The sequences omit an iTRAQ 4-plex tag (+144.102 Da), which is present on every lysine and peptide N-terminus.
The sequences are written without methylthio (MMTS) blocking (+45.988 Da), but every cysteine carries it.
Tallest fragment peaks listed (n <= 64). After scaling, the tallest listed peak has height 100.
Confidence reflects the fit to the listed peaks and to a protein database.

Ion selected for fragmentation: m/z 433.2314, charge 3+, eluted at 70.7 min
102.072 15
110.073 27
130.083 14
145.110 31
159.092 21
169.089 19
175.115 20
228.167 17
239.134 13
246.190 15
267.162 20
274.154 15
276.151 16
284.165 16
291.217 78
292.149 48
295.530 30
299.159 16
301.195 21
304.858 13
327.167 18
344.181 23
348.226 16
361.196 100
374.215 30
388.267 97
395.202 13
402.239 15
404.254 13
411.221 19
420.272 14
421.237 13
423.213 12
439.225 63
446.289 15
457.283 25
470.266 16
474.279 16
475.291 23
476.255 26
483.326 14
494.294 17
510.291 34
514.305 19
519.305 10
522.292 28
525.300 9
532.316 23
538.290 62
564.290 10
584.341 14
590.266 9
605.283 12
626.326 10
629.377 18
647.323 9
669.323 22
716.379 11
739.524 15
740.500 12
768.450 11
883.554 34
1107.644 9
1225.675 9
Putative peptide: MFVM[Oxidation]PGSPK
Conf.: moderate
Also possible: M[Oxidation]FVMPGSPK (very weak)
Annotated peaks for the leading candidate: 291.22 (y1+), 388.27 (y2+), 475.29 (y3+), 532.32 (y4+), 629.38 (y5+), 276.15 (b1+), 423.21 (b2+), 522.29 (b3+), 669.32 (b4+), 457.28 (y3-H2O+), 514.31 (y4-H2O+), 494.29 (a3+), 145.11 (tag ion)

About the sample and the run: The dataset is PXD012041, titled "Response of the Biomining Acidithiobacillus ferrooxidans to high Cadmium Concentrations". Species: Acidithiobacillus ferrooxidans ATCC 53993. Recorded for this sample: strain: ATCC 53993; material: cells; itraq mix: control (114), adapted to 100 mM CdSO4 (115), 60 min shock in 75 mM CdSO4 (116). Digestion was done with trypsin. Measurements were performed with TripleTOF 5600 as the instrument.